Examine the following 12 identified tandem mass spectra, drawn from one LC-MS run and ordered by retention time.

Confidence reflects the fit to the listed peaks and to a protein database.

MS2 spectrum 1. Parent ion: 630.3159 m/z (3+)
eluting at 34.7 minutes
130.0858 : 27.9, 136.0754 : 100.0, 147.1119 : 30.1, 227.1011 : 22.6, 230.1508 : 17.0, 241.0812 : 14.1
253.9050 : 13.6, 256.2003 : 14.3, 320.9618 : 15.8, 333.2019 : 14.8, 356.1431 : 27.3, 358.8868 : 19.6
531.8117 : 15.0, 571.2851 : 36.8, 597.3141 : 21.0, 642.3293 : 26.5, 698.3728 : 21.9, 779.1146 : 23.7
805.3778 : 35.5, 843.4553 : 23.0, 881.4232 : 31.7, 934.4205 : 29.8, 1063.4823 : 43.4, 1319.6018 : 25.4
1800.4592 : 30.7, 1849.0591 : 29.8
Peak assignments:
147.11 y1 +K
571.29 y4 +NFY
642.33 y5 +A
805.38 y6 +Y
934.42 y7 +E
1063.48 y8 +E
597.31 b5
698.37 b6 +T
130.09 y1-NH3
227.10 int PE
230.15 int TK
356.14 int PEE
136.08 imm. Y
ID: KPEEITKEEYANFYK
Estimated confidence: very strong, 99%
Modified residues: none
Calculated mass: 1887.9254 Da
Mass error: +0.2 ppm
Intensity explained: 62%
Precursor neutral mass: 1887.926 Da

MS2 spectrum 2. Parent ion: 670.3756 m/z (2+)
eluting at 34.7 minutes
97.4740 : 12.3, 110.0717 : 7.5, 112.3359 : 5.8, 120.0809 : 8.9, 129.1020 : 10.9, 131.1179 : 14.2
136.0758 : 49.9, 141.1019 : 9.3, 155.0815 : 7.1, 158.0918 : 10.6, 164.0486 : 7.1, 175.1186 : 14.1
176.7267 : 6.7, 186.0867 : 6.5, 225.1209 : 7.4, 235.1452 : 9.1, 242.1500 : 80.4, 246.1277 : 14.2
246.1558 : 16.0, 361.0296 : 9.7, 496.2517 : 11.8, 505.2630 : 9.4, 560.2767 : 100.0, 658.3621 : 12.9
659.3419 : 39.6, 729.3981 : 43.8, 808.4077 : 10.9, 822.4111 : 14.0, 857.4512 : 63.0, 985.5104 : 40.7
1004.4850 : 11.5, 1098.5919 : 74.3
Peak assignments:
175.12 y1 +R
658.36 y5
729.40 y6 +A
857.45 y7 +Q
985.51 y8 +Q
1098.59 y9 +L
242.15 b2 +LQ
158.09 y1-NH3
225.12 b2-NH3
ID: LQLQQAQNQLR
Estimated confidence: very strong, 99%
Modified residues: none
Calculated mass: 1338.7368 Da
Mass error: -0.1 ppm
Intensity explained: 47%
Precursor neutral mass: 1338.737 Da

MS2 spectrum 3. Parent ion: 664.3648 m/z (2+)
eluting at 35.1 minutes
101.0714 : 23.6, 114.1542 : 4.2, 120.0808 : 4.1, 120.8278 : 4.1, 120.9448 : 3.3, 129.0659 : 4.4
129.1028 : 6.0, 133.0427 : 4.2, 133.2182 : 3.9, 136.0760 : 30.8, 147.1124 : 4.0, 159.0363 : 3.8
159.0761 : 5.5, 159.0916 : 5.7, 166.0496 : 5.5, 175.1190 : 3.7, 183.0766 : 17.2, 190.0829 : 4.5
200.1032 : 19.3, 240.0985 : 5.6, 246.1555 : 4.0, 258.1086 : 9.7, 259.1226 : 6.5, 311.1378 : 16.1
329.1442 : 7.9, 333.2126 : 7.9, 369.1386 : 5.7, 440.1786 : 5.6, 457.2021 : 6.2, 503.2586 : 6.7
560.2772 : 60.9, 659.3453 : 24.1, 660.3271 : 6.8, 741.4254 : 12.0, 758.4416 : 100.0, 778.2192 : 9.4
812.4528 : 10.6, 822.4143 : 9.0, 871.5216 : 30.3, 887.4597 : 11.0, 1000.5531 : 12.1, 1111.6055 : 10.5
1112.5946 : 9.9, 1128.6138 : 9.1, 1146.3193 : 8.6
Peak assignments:
147.11 y1 +K
333.21 y3 +SV
758.44 y7
871.52 y8 +L
1000.55 y9 +E
1128.61 y10 +Q
200.10 b2 +AQ
457.20 b4 +QE
129.10 y1-H2O
741.43 y7-NH3
1111.61 y10-NH3
183.08 b2-NH3
311.14 b3-NH3
440.18 b4-NH3
240.10 int QE-H2O
258.11 int QE
101.07 imm. Q
ID: AQQELPTVQSVK
Estimated confidence: very strong, 99%
Modified residues: none
Calculated mass: 1326.7143 Da
Mass error: +0.5 ppm
Intensity explained: 52%
Precursor neutral mass: 1326.715 Da

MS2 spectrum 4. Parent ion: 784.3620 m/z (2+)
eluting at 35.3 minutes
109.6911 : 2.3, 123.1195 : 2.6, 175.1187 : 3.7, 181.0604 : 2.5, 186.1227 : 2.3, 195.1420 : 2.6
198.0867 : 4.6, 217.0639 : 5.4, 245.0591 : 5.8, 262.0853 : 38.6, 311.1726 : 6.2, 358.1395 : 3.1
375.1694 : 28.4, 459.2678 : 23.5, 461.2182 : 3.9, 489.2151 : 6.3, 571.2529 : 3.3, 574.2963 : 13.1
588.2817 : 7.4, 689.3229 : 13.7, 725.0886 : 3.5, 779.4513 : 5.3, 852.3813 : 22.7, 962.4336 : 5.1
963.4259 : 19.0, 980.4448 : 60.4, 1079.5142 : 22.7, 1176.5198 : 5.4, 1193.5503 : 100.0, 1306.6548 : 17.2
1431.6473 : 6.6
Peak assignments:
175.12 y1 +R
459.27 y4 +GQV
574.30 y5 +D
689.32 y6 +D
852.38 y7 +Y
980.44 y8 +Q
1079.51 y9 +V
1193.55 y10 +N
1306.65 y11 +I
262.09 b2 +M[Oxidation]N
375.17 b3 +I
489.22 b4 +N
588.28 b5 +V
962.43 y8-H2O
963.43 y8-NH3
1176.52 y10-NH3
198.09 b2-CH4SO
245.06 b2-NH3
311.17 b3-CH4SO
358.14 b3-NH3
571.25 b5-NH3
461.22 a4
ID: M[Oxidation]NINVQYDDGQVR
Estimated confidence: very strong, 99%
Modified residues: oxidation on M1
Calculated mass: 1566.7097 Da
Mass error: -0.1 ppm
Intensity explained: 93%
Precursor neutral mass: 1566.709 Da

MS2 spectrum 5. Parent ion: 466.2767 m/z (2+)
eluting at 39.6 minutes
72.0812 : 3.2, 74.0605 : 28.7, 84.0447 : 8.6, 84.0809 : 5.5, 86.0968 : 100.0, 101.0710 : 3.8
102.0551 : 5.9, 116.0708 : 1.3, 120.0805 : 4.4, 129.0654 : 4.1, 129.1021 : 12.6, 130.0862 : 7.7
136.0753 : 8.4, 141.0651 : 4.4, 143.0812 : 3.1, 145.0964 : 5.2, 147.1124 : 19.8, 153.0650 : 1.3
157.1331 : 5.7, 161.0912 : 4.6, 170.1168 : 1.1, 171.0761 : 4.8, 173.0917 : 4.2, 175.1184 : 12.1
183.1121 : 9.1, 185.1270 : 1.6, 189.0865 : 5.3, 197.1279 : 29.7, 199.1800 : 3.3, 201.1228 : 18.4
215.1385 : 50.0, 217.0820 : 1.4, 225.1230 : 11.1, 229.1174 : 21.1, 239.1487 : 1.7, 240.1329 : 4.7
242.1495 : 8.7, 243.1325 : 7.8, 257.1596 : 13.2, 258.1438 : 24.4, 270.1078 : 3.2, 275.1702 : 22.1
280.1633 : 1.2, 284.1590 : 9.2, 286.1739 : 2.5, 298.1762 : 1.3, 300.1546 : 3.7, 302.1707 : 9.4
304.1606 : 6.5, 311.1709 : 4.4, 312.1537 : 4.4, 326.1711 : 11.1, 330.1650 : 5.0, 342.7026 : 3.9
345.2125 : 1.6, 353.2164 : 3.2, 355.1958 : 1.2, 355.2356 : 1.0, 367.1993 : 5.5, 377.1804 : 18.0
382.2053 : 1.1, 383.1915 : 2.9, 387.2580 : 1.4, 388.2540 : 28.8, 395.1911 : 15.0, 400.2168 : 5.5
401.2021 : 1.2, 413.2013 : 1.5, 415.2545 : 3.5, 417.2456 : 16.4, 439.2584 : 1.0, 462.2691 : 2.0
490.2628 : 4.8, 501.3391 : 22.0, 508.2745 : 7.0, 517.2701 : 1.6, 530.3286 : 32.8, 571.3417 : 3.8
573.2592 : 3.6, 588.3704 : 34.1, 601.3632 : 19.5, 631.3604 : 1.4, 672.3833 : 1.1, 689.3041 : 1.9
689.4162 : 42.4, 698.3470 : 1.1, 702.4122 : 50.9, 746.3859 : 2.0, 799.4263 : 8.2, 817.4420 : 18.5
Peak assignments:
147.11 y1 +K
275.17 y2 +Q
388.25 y3 +I
501.34 y4 +L
588.37 y5 +S
689.42 y6 +T
345.21 y6 2+
243.13 b2 +EL
129.10 y1-H2O
130.09 y1-NH3
257.16 y2-H2O
258.14 y2-NH3
571.34 y5-NH3
286.17 y5-NH3 2+
225.12 b2-H2O
326.17 b3-H2O
413.20 b4-H2O
102.06 a1
215.14 a2
161.09 int TS-CO
171.08 int TS-H2O
183.11 int SL-H2O
189.09 int TS
201.12 int SL
242.15 int IQ
284.16 int LTS-H2O
302.17 int LTS
355.24 int LIQ
415.25 int LTSL
74.06 imm. T
84.04 imm. E-H2O
84.08 imm. K-NH3
86.10 imm. L/I
101.07 imm. Q
ID: ELTSLIQK
Estimated confidence: very strong, 98%
Modified residues: none
Calculated mass: 930.5386 Da
Mass error: +0.3 ppm
Intensity explained: 59%
Precursor neutral mass: 930.539 Da

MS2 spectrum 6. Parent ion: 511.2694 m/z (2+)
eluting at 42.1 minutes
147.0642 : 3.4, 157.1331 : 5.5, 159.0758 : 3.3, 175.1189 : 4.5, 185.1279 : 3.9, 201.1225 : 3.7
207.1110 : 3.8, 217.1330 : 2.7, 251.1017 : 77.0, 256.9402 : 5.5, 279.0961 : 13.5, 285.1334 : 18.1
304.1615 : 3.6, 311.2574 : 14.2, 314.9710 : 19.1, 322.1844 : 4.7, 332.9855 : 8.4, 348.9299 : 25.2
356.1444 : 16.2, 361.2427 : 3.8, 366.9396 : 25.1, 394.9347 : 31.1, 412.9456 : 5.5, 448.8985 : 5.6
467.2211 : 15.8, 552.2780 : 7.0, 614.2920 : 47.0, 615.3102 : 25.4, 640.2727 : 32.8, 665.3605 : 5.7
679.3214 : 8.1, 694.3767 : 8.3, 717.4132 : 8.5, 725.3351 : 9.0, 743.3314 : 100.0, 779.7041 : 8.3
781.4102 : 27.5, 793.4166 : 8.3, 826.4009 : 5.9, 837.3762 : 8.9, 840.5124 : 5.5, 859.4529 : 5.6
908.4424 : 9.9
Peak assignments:
175.12 y1 +R
322.18 y2 +F
552.28 y4 +TE
665.36 y5 +L
793.42 y6 +Q
908.44 y7 +D
201.12 a2
ID: IDQLTEFR
Estimated confidence: strong, 90%
Modified residues: none
Calculated mass: 1020.5240 Da
Mass error: +0.2 ppm
Intensity explained: 7%
Precursor neutral mass: 1020.524 Da
Another precursor seems to contribute: FHPEEISSM[Oxidation]VLTK (3+), giving b2 285.13, y3 361.24, b5 640.27, y6 694.38, y7 781.41

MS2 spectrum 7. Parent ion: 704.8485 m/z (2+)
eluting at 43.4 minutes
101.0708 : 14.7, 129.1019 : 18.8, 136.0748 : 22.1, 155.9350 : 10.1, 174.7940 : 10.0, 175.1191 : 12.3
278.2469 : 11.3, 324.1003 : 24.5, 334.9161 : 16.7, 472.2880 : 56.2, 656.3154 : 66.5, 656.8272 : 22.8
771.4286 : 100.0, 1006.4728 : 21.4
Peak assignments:
175.12 y1 +R
472.29 y4 +PSL
771.43 y7 +GIE
324.10 b2 +YC[Carbamidomethyl]
101.07 imm. Q
136.07 imm. Y
ID: YC[Carbamidomethyl]QSVGIEPSLR
Estimated confidence: strong, 90%
Modified residues: carbamidomethylation on C2
Calculated mass: 1407.6816 Da
Mass error: +0.6 ppm
Intensity explained: 56%
Precursor neutral mass: 1407.682 Da

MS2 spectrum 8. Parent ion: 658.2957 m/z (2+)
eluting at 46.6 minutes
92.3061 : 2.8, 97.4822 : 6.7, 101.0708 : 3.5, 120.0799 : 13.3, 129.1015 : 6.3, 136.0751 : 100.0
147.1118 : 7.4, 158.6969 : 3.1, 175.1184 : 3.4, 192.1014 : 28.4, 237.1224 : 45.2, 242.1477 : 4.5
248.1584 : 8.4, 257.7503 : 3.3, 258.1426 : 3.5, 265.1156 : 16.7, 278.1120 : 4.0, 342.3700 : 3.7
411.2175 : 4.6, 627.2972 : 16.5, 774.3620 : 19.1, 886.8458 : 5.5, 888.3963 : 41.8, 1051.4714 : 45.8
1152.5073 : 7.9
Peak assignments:
147.11 y1 +K
248.16 y2 +T
411.22 y3 +Y
627.30 y5 +SE
774.36 y6 +F
888.40 y7 +N
1051.47 y8 +Y
1152.51 y9 +T
265.12 b2 +YT
129.10 y1-H2O
237.12 a2
278.11 int YN
120.08 imm. F
136.08 imm. Y
ID: YTYNFSEYTK
Estimated confidence: very strong, 99%
Modified residues: none
Calculated mass: 1314.5768 Da
Mass error: +0.0 ppm
Intensity explained: 83%
Precursor neutral mass: 1314.577 Da

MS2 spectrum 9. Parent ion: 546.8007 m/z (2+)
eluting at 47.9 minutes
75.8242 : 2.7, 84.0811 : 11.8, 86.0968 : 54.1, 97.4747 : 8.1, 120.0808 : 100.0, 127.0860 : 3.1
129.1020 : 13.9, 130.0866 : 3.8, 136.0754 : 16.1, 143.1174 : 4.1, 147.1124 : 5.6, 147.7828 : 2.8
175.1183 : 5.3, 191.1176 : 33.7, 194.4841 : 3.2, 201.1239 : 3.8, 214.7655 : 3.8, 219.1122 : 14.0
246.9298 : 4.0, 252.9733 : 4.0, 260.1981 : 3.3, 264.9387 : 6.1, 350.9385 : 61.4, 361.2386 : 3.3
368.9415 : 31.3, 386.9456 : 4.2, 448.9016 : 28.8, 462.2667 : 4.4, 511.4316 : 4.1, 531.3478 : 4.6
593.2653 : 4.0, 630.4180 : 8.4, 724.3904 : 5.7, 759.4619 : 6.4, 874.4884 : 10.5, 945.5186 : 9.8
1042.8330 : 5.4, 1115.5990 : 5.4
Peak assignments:
147.11 y1 +K
260.20 y2 +I
361.24 y3 +T
531.35 y5 +VA
630.42 y6 +V
759.46 y7 +E
874.49 y8 +D
945.52 y9 +A
219.11 b2 +FA
129.10 y1-H2O
130.09 y1-NH3
191.12 a2
84.08 imm. K-NH3
86.10 imm. L/I
120.08 imm. F
ID: FADEVVATIK
Estimated confidence: very strong, 99%
Modified residues: none
Calculated mass: 1091.5863 Da
Mass error: +0.5 ppm
Intensity explained: 56%
Precursor neutral mass: 1091.587 Da

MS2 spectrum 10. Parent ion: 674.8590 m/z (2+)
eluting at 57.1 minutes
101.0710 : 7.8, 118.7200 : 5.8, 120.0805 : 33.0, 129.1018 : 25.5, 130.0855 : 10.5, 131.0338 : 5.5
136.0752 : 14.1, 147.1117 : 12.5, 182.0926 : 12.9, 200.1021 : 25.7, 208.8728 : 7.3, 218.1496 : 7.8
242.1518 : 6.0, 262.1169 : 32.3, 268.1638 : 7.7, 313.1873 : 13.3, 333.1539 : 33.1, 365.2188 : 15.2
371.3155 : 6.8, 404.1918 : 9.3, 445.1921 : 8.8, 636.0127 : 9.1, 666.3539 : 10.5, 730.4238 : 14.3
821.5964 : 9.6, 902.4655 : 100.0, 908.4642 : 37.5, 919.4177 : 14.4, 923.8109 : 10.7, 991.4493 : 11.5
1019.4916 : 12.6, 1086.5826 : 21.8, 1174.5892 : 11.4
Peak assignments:
147.11 y1 +K
218.15 y2 +A
365.22 y3 +F
908.46 y8
200.10 b2 +QA
313.19 b3 +I
129.10 y1-H2O
130.09 y1-NH3
1019.49 y9-NH3
182.09 b2-H2O
101.07 a1
666.35 prec-NH3 2+
445.19 int SIDE
120.08 imm. F
ID: QAIQSIDEVFAK
Estimated confidence: very strong, 99%
Modified residues: none
Calculated mass: 1347.7034 Da
Mass error: +0.0 ppm
Intensity explained: 41%
Precursor neutral mass: 1347.703 Da

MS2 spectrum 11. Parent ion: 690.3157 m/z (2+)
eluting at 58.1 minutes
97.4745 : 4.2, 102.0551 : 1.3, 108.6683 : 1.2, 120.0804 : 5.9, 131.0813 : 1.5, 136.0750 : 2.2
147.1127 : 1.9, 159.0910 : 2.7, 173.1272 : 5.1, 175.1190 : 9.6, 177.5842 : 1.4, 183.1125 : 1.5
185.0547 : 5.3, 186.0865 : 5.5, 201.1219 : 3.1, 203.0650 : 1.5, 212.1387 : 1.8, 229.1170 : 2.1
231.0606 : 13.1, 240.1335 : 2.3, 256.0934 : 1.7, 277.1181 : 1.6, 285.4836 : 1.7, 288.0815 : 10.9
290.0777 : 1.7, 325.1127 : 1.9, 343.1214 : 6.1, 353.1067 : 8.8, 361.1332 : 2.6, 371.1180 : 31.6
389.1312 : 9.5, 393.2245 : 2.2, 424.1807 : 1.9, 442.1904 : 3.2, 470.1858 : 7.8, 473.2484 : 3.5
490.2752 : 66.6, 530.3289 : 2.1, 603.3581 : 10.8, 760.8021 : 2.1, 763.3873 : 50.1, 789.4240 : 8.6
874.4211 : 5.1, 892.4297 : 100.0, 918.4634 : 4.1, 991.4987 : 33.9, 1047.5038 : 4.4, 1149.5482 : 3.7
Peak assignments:
175.12 y1 +R
393.22 y3 +AF
490.28 y4 +P
603.36 y5 +I
763.39 y6 +C[Carbamidomethyl]
892.43 y7 +E
991.50 y8 +V
231.06 b2 +DD
288.08 b3 +G
389.13 b4 +T
473.25 y4-NH3
874.42 y7-H2O
371.12 b4-H2O
470.19 b5-H2O
203.07 a2
361.13 a4
173.13 int TV-CO
183.11 int TV-H2O
201.12 int TV
229.12 int VE
290.08 int EC[Carbamidomethyl]
102.06 imm. E
120.08 imm. F
ID: DDGTVEC[Carbamidomethyl]IPAFR
Estimated confidence: very strong, 99%
Modified residues: carbamidomethylation on C7
Calculated mass: 1378.6187 Da
Mass error: -1.4 ppm
Intensity explained: 82%
Precursor neutral mass: 1378.617 Da
Another precursor seems to contribute: ANFEEC[Carbamidomethyl]VELIR (2+), giving b2 186.09, y4 530.33, y6 789.42, y7 918.46, y8 1047.50

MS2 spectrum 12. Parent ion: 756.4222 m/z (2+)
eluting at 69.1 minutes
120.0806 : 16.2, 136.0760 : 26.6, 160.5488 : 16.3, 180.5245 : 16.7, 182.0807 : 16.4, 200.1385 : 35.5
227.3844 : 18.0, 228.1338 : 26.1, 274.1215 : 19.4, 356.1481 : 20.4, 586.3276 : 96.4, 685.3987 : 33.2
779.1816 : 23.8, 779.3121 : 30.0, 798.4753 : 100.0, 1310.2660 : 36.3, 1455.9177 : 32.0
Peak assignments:
586.33 y6
685.40 y7 +V
798.48 y8 +L
228.13 b2 +NI
200.14 a2
274.12 int LC[Carbamidomethyl]
ID: NILC[Carbamidomethyl]NVLVPVGASR
Estimated confidence: strong, 90%
Modified residues: carbamidomethylation on C4
Calculated mass: 1510.8290 Da
Mass error: +0.6 ppm
Intensity explained: 55%
Precursor neutral mass: 1510.830 Da

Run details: The analysed material came from Paramecium tetraurelia. The study asks how the Paramecium PiggyMac (Pgm) domesticated transposase and its PgmL partners are targeted during programmed DNA elimination. Proximity labelling proteomes of Pgm and PgmL4a revealed condensin I subunits, and immunoprecipitations of a developmental condensin tested its physical links to the cleavage machinery. The proteins were cleaved with trypsin. Analysis was carried out on timsTOF Pro 2.